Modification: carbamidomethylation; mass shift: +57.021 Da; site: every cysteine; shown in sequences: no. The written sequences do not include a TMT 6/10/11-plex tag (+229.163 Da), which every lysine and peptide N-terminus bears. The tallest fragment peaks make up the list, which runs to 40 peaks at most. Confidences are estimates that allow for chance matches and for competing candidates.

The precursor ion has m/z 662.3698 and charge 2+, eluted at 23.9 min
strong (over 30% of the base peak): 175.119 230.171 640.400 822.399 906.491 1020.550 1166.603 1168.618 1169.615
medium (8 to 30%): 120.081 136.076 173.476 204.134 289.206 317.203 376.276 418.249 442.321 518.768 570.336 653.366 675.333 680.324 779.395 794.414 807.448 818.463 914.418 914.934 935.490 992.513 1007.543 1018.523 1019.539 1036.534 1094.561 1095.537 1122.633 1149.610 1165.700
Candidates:
  STPCFITLR (99%)
Chemical formula: C56[13C]4H99N14[15N]O16S | Theoretical neutral mass: 1322.7219 Da | Cleavages seen: 7 of 8 | Measured neutral mass: 1322.725 Da | Residues the ladder does not order: P3-C4
Peak labels: 230.171 -> intact tag, 906.491 -> y7, 175.119 -> y1, 822.399 -> b5, 653.366 -> parent-H2O++, 675.333 -> b4, 418.249 -> b2, 935.490 -> b6, 1036.534 -> b7, 317.203 -> b1, 120.081 -> imm F, 1007.543 -> y8, 1018.523 -> b7-H2O, 1149.610 -> b8, 289.206 -> a1

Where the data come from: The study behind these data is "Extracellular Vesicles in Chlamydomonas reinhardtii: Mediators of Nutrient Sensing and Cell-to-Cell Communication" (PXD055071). Species of origin: Chlamydomonas reinhardtii. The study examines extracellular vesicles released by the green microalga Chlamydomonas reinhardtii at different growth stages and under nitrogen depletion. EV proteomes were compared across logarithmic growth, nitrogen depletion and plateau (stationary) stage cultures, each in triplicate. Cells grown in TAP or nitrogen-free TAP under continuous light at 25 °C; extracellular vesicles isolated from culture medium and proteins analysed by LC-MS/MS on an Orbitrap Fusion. Sample details: material: extracellular vesicles from culture medium. Protein digestion was performed with trypsin. The peptide ions were fragmented by HCD; the mass spectrometer was Orbitrap Fusion.